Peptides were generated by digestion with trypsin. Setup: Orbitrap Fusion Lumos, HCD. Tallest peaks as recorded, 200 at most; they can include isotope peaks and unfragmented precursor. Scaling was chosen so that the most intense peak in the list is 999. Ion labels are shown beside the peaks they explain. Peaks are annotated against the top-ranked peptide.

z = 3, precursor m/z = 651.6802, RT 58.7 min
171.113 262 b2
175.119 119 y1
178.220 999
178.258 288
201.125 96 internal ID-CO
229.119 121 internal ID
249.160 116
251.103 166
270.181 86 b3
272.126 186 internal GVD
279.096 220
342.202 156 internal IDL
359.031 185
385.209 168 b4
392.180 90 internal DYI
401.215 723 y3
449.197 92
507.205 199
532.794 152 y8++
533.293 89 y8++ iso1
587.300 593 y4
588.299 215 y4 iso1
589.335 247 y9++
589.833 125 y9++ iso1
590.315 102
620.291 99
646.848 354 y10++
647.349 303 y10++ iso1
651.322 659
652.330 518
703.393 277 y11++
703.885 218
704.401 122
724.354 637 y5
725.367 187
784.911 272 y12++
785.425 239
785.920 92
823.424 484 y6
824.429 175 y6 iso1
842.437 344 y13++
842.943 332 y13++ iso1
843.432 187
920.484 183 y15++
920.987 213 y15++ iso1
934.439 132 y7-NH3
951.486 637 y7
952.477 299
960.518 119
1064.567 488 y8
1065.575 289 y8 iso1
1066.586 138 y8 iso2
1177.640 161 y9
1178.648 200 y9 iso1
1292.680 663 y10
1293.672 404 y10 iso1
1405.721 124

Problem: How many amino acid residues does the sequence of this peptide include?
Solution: Its length is 16 residues.

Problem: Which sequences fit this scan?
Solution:
1. LGVDYIDLLQVHWPER: 0.99

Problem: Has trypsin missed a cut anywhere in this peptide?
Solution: It has none.

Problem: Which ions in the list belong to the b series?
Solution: b2, b3 and b4.

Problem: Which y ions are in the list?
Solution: y1, y3, y4, y5, y6, y7, y8, y9, y10, y11, y12, y13 and y15.